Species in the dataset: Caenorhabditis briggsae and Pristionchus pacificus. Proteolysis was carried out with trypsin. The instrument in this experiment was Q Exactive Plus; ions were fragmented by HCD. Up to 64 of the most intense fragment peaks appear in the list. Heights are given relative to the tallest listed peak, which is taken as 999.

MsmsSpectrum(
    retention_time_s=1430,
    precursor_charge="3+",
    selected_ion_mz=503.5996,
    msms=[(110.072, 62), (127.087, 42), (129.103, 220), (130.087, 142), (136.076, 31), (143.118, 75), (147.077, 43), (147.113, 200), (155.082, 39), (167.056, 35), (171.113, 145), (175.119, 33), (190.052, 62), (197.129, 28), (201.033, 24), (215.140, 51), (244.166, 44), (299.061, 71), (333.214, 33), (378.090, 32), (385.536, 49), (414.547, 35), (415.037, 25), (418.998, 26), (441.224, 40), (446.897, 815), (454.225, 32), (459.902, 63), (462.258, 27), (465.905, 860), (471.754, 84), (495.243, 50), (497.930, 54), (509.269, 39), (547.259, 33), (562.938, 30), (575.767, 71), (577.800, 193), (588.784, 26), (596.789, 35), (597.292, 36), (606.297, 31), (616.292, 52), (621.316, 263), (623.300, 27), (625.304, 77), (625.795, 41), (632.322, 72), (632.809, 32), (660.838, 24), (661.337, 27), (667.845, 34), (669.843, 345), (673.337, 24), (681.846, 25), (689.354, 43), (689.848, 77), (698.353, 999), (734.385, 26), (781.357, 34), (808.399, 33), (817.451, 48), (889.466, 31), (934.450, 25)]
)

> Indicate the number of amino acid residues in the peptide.
A total of 14 residues.

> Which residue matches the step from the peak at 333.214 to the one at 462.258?
A difference of 129.044 is observed; it matches glutamate (E), residue mass 129.043.

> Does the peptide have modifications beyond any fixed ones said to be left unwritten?
None to report.

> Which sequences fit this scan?
  IGPSHQVGRDESVK (very high, 99%)

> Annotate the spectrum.
* 110.072 = imm H
* 127.087 = GP-CO internal
* 129.103 = y1-H2O
* 130.087 = y1-NH3
* 143.118 = a2
* 147.113 = y1
* 155.082 = GP internal
* 171.113 = b2
* 333.214 = y3
* 414.547 = y11^3
* 446.897 = y12^3
* 462.258 = y4
* 465.905 = y13^3
* 509.269 = y9^2
* 577.800 = y10^2
* 606.297 = PSHQVG internal
* 621.316 = y11^2
* 623.300 = b12-H2O^2
* 660.838 = y12-H2O^2
* 661.337 = y12-H2O^2 13C
* 669.843 = y12^2
* 681.846 = b13^2
* 689.354 = y13-H2O^2
* 698.353 = y13^2